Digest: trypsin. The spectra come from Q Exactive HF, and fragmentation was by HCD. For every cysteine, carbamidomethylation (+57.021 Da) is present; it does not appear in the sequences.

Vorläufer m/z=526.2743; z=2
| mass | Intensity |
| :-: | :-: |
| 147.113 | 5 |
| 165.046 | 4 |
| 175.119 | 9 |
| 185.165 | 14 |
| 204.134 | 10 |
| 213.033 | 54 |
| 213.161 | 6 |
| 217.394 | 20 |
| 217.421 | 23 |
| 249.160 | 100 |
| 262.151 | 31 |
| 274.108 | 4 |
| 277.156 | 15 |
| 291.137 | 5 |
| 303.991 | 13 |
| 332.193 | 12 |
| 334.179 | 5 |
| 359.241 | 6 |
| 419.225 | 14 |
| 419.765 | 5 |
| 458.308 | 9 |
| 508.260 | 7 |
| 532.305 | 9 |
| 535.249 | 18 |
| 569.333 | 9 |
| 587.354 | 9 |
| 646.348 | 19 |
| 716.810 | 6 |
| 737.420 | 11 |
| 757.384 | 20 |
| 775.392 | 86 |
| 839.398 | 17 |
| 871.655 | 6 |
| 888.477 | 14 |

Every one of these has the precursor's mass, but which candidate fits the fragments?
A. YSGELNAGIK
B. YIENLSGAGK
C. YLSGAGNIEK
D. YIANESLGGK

B.

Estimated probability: 99%
Peak assignments:
147.113,y1
204.134,y2
249.160,a2
277.156,b2
332.193,y4
419.225,y5
532.305,y6
646.348,y7
757.384,y8-H2O
775.392,y8
888.477,y9